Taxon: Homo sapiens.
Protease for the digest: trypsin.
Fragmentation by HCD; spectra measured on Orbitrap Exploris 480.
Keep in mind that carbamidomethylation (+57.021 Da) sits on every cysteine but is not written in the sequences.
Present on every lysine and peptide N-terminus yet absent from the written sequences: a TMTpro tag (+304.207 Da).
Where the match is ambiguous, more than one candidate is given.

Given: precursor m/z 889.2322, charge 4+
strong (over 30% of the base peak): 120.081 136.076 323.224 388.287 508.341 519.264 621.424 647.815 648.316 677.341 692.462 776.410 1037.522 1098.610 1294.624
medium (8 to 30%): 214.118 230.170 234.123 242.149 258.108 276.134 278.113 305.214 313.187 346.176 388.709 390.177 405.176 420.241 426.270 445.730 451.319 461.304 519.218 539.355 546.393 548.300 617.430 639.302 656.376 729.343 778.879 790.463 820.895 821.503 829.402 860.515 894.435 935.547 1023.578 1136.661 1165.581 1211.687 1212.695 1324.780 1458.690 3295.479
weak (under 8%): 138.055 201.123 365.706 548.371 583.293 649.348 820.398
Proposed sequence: DQEVNFQEYVTFLGALALIYNEALKG - 99%
Error: -0.1 ppm | Matched intensity: 63% | Cleavages seen: 15 of 25 | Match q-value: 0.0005 | Protein match: Protein S100-A6 (S100A6, P06703) | Protein positions: 65-90 | Taxon: Homo sapiens
Explained peaks:
imm F 120.081
imm Y 136.076
internal VT 201.123
internal VN 214.118
internal LGA 242.149
internal QE 258.108
internal FQ 276.134
internal YN 278.113
tag ion 305.214
internal GALA 313.187
internal NFQ 390.177
internal FQE 405.176
b1 420.241
y2 508.341
internal NFQE 519.218
internal LK 546.393
b2 548.300
internal ALK 617.430
y3 621.424
a3 649.348
b3 677.341
y4 692.462
b4 776.410
y5 821.503
y6 935.547
b6 1037.522
y7 1098.610
b7 1165.581
y8 1211.687
y8 iso1 1212.695
b8 1294.624
y9 1324.780